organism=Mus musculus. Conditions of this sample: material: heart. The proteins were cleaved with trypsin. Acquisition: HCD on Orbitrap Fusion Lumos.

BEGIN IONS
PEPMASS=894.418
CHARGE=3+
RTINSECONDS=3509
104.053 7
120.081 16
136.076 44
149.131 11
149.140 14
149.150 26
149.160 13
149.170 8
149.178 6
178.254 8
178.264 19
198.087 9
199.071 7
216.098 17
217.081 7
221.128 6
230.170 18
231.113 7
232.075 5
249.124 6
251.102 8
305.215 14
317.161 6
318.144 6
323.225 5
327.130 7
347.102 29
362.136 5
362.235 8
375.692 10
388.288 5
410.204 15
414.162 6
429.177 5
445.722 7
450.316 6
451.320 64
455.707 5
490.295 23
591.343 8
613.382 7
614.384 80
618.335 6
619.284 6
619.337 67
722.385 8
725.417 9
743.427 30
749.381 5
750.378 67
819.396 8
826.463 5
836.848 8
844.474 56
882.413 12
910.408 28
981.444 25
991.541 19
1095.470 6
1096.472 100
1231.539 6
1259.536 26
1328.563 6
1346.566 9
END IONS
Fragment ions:
y1: 451.320
y2: 614.384
y3: 743.427
y4: 844.474
y5: 991.541
b1: 362.235
b2: 490.295
b3: 619.337
b4: 750.378
b5: 910.408
b6: 981.444
b7: 1096.472
b8: 1259.536
b9: 1346.566
y3-H2O: 725.417
y4-H2O: 826.463
b9-H2O: 1328.563
a3: 591.343
a4: 722.385
a5: 882.413
a8: 1231.539
internal NT-H2O: 198.087
internal SE-H2O: 199.071
internal NT: 216.098
internal SE: 217.081
internal TF-CO: 221.128
internal TF-H2O: 231.113
internal C(cam)A: 232.075
internal TF: 249.124
internal YS: 251.102
internal C(cam)AD: 347.102
immonium M: 104.053
immonium F: 120.081
immonium Y: 136.076
intact tag: 305.215
Candidate sequences:
1) (tmtpro)-GQEMC(cam)ADYSENTFTEYK(tmtpro) [99%]
Modified residues: a TMTpro tag on the N-terminus, carbamidomethylation on C5 and a TMTpro tag on K17 | Molecular formula: C103[13C]14H175N23[15N]4O40S2 | Calculated monoisotopic mass: 2680.2282 Da | Backbone bonds with an ion: 14 of 16 | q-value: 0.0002 | Source protein: Vitamin D-binding protein (Gc, P21614) | Protein positions: 403-419 | Species: Mus musculus | Precursor neutral mass: 2680.232 Da | Order not fixed by the main ion series: E10-T12